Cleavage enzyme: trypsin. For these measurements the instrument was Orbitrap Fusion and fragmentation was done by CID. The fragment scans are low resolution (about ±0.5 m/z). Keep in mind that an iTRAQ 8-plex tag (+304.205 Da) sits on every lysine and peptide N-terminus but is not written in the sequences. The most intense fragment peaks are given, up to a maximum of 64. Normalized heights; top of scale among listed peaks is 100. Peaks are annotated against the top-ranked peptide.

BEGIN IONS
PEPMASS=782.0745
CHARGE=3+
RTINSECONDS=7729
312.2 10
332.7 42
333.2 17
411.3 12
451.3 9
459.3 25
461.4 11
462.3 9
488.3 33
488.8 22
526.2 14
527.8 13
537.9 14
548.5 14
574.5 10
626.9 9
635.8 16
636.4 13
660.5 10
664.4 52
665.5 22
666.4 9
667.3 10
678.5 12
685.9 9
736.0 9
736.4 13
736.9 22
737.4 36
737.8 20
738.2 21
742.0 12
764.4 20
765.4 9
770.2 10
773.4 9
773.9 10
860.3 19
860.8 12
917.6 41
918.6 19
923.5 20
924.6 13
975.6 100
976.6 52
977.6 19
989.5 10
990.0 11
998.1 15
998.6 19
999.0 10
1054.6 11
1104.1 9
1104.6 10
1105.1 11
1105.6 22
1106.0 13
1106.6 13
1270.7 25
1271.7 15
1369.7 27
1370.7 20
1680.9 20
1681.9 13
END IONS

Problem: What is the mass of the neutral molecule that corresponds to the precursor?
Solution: 2343.202 Da, from (m/z − 1.00728) × 3.

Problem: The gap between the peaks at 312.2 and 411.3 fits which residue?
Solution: The observed gap, 99.1, agrees with the residue mass of valine (V), 99.1.

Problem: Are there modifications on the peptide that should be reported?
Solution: Negative.

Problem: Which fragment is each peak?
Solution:
ion	m/z
y2	312.2
y6²⁺	332.7
y3	411.3
b2	461.4
y9²⁺	488.3
y10²⁺	537.9
b3	574.5
b9-H2O²⁺	626.9
b9²⁺	635.8
y6	664.4
y6 isotope	665.5
b6	923.5
b6 isotope	924.6
y9	975.6
y9 isotope	976.6
b7	1054.6
b9	1270.7
b9 isotope	1271.7
b10	1369.7
b10 isotope	1370.7
b13	1680.9
b13 isotope	1681.9

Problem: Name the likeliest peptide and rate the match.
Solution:
1. GVLSDFMTDVPVDPGVVHR | 99%

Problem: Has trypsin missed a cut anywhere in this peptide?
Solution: No missed cleavages.

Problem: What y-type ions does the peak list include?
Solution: y2, y3, y6, y9 and y10.

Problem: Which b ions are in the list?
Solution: b2, b3, b6, b7, b9, b10 and b13.

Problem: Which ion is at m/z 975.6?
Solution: Peak m/z 975.6 -> y9: the last 9 residues (PVDPGVVHR), charge 1+.